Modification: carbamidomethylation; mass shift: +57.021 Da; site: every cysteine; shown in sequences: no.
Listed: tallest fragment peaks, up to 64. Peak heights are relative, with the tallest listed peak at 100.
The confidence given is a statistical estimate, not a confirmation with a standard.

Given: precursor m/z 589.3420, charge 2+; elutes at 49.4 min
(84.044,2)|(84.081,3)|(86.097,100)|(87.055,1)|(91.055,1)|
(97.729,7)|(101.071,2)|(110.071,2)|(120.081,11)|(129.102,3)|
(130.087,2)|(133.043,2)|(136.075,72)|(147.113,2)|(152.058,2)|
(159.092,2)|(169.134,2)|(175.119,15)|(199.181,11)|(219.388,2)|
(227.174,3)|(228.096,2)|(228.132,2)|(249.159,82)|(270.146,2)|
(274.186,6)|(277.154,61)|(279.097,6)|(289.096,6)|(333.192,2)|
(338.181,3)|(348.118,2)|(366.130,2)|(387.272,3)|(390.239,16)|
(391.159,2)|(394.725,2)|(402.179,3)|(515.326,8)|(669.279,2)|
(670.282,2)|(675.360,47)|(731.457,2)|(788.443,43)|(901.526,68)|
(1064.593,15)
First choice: IYLICQIVR
Est. probability: 99%
PTMs: only the fixed ones; Elemental formula: C54H92N14O13S; Calculated monoisotopic mass: 1176.6689 Da; Backbone bonds with an ion: 8 of 8; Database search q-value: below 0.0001; Protein: Dedicator of cytokinesis protein 2 (DOCK2, Q92608); Residues: 293-301; Taxon: Homo sapiens; Observed mass: 1176.669 Da
Annotated peaks: 175.119 is y1, 274.186 is y2, 387.272 is y3, 515.326 is y4, 675.360 is y5, 338.181 is y5(2+), 788.443 is y6, 394.725 is y6(2+), 901.526 is y7, 1064.593 is y8, 277.154 is b2, 390.239 is b3, 249.159 is a2, 199.181 is int LI-CO, 227.174 is int LI, 289.096 is int CQ, 402.179 is int ICQ, 84.044 is imm(Q-NH3), 86.097 is imm(L/I), 101.071 is imm(Q), 133.043 is imm(C(cam)), 136.075 is imm(Y)

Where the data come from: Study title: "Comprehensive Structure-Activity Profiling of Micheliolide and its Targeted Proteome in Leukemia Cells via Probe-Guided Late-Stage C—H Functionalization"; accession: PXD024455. Taxonomy: Homo sapiens. Experimental condition: strain: M9-ENL1; material: cell lysate; extract: neutravidin pull-down with biotinylated micheliolide probe. The protein sample was treated with trypsin for digestion. MS2 spectra: HCD, acquired on Q Exactive Plus.